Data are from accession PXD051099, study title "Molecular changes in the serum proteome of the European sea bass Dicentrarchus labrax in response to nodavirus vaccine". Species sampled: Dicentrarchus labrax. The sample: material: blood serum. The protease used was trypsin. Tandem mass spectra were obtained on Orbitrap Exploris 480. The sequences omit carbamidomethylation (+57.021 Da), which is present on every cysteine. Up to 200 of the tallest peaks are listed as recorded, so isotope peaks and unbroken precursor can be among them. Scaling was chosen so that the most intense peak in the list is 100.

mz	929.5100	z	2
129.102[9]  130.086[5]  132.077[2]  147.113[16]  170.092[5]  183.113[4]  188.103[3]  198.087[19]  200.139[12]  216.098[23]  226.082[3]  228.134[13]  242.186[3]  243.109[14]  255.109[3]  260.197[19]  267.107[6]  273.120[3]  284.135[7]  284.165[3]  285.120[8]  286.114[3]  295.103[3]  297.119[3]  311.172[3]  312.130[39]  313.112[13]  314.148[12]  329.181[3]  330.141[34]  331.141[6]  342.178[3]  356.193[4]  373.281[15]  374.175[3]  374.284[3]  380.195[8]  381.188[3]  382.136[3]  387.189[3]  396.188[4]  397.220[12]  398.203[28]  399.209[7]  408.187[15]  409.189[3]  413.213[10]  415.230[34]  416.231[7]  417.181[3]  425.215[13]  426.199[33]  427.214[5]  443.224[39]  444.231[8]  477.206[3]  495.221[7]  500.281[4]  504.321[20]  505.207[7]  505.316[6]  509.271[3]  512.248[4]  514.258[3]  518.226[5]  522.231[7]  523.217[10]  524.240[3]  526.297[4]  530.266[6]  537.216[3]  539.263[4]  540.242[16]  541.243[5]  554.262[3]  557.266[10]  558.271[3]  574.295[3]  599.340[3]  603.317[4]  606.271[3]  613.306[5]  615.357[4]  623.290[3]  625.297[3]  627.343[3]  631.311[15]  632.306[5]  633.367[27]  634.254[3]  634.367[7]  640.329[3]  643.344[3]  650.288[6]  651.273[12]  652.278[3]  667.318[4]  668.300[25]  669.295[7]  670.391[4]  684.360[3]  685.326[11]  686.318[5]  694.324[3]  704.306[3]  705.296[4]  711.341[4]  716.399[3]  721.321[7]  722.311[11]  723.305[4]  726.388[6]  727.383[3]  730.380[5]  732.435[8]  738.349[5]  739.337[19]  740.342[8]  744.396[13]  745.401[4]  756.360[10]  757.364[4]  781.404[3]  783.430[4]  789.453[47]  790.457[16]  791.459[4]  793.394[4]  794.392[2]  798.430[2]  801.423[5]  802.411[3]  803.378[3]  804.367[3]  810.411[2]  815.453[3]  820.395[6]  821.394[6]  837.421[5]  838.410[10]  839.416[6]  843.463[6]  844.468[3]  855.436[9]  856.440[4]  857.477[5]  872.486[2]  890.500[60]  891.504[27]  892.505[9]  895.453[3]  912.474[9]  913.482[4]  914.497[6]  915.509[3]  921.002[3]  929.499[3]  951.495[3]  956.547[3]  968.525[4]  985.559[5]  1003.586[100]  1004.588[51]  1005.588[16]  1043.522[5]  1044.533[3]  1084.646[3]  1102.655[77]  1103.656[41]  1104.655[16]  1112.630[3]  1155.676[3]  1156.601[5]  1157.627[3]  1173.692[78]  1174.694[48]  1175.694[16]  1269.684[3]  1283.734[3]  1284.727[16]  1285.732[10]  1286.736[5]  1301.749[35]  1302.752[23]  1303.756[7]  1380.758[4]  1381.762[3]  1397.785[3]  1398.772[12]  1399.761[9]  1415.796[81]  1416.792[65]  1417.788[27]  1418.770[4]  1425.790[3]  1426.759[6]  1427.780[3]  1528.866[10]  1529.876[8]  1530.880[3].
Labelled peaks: 147.11 (y1), 260.20 (y2), 373.28 (y3), 504.32 (y4), 633.37 (y5), 732.44 (y6), 789.45 (y7), 890.50 (y8), 1003.59 (y9), 1102.66 (y10), 1173.69 (y11), 1301.75 (y12), 1415.80 (y13), 1528.87 (y14), 872.49 (y16^2), 216.10 (b3), 330.14 (b4), 443.22 (b5), 557.27 (b6), 685.33 (b7), 756.36 (b8), 855.44 (b9), 129.10 (y1-H2O), 130.09 (y1-NH3), 242.19 (y2-H2O), 615.36 (y5-H2O), 1084.65 (y10-H2O), 1155.68 (y11-H2O), 1283.73 (y12-H2O), 1284.73 (y12-NH3), 1397.79 (y13-H2O), 1398.77 (y13-NH3), 198.09 (b3-H2O), 312.13 (b4-H2O), 313.11 (b4-NH3), 425.22 (b5-H2O), 426.20 (b5-NH3), 540.24 (b6-NH3), 667.32 (b7-H2O), 668.30 (b7-NH3), 738.35 (b8-H2O), 739.34 (b8-NH3), 837.42 (b9-H2O), 838.41 (b9-NH3), 951.50 (b10-NH3), 188.10 (a3), 415.23 (a5), 921.00 (precursor-NH3^2), 200.14 (internal NI-CO), 228.13 (internal NI), 243.11 (internal NQ), 255.11 (internal GTN-H2O), 273.12 (internal GTN), 311.17 (internal TNI-H2O), 314.15 (internal NQA), 329.18 (internal TNI), 342.18 (internal NIN), 356.19 (internal INQ), 374.18 (internal EML), 387.19 (internal TGVE), 413.21 (internal NQAV), 417.18 (internal GVEM), 331.14 (b4+i), 374.28 (y3+i), 416.23 (a5+i), 444.23 (b5+i), 541.24 (b6-NH3+i), 558.27 (b6+i), 634.37 (y5+i), 740.34 (b8-NH3+i), 757.36 (b8+i), 790.46 (y7+i), 791.46 (y7+2i), 839.42 (b9-NH3+i), 856.44 (b9+i), 891.50 (y8+i), 892.51 (y8+2i), 1004.59 (y9+i), 1005.59 (y9+2i), 1103.66 (y10+i), 1104.66 (y10+2i), 1174.69 (y11+i), 1175.69 (y11+2i), 1285.73 (y12-NH3+i), 1286.74 (y12-NH3+2i), 1302.75 (y12+i), 1303.76 (y12+2i), 1416.79 (y13+i), 1417.79 (y13+2i), 1529.88 (y14+i), 1530.88 (y14+2i)
Possible peptides:
  GGTNINQAVLTGVEMLLK - very strong
Mods: none | Matched intensity: 75% | Bond coverage: 16 of 17 | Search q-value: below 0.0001 | Observed mass: 1857.005 Da